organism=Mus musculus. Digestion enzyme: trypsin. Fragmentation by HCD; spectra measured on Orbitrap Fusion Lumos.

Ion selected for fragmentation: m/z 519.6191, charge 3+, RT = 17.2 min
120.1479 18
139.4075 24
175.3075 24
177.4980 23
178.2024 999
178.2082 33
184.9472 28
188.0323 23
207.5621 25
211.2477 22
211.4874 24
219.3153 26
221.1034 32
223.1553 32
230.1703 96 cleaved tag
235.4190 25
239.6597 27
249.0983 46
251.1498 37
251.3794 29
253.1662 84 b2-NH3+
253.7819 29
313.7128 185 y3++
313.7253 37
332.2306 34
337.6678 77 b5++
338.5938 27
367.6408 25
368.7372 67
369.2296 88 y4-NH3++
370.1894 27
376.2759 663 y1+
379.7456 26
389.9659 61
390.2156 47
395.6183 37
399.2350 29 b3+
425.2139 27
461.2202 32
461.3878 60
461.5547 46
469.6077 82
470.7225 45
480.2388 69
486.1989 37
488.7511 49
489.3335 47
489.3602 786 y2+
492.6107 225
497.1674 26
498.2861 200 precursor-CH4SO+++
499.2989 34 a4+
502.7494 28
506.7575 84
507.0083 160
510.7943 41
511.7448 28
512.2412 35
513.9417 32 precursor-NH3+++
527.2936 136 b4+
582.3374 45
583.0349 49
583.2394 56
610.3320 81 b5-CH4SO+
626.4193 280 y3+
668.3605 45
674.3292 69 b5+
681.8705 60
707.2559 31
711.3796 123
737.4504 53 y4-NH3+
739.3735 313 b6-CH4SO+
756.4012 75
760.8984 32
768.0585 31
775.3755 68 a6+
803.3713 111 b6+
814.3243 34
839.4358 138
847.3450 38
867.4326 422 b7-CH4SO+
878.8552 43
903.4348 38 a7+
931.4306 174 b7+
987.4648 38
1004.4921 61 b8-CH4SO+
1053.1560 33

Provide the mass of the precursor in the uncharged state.
Mass (neutral) 1555.835 Da, computed as (m/z − 1.00728) × 3.

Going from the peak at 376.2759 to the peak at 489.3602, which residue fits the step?
The residue mass of leucine or isoleucine (L/I) is 113.0841, which matches the gap of 113.0843.

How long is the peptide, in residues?
10 amino acid residues.

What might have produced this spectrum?
#1 LREQM(ox)EQHLK(tmt) (99%)